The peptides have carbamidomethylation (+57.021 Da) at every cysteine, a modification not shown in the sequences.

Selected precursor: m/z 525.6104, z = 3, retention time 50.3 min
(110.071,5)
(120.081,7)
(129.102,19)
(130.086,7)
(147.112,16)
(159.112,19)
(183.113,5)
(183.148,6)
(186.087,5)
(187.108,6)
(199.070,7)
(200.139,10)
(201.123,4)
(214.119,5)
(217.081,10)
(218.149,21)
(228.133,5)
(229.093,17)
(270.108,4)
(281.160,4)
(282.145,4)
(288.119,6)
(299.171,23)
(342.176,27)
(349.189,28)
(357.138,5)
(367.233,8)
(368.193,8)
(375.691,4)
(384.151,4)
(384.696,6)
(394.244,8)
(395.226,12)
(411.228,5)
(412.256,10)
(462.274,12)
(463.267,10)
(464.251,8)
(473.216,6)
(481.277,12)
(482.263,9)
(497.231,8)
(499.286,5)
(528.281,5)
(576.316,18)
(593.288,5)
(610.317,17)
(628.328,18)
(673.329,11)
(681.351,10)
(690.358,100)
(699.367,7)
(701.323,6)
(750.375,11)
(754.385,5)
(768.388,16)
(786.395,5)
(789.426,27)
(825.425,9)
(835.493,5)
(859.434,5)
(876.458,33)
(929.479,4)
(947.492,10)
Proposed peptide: QGLLSEASVNNLMAK
Probability correct: 99%
Calculated monoisotopic mass: 1573.8134 Da
Bond coverage: 13 of 14
Organism: Homo sapiens
Observed mass: 1573.809 Da
Stretches of unproven order: Q1-G2
Peak identities: 129.102 -> y1-H2O, 130.086 -> y1-NH3, 147.112 -> y1, 159.112 -> SV-CO internal, 186.087 -> b2, 187.108 -> SV internal, 199.070 -> SE-H2O internal, 200.139 -> y2-H2O, 201.123 -> y2-NH3, 214.119 -> VN internal, 217.081 -> SE internal, 218.149 -> y2, 228.133 -> NL internal, 229.093 -> NN internal, 270.108 -> SEA-H2O internal, 281.160 -> b3-H2O, 282.145 -> b3-NH3, 288.119 -> SEA internal, 299.171 -> b3, 342.176 -> NNL internal, 349.189 -> y3, 394.244 -> b4-H2O, 395.226 -> b4-NH3, 412.256 -> b4, 462.274 -> y4, 473.216 -> NNLM internal, 481.277 -> b5-H2O, 482.263 -> b5-NH3, 499.286 -> b5, 576.316 -> y5, 610.317 -> b6-H2O, 628.328 -> b6, 673.329 -> y6-NH3, 681.351 -> b7-H2O, 690.358 -> y6, 699.367 -> b7, 768.388 -> b8-H2O, 786.395 -> b8, 789.426 -> y7, 859.434 -> y8-NH3, 876.458 -> y8, 929.479 -> y9-H2O, 947.492 -> y9

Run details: The sample comes from Homo sapiens. Digest: trypsin. Precursor fragmentation: HCD.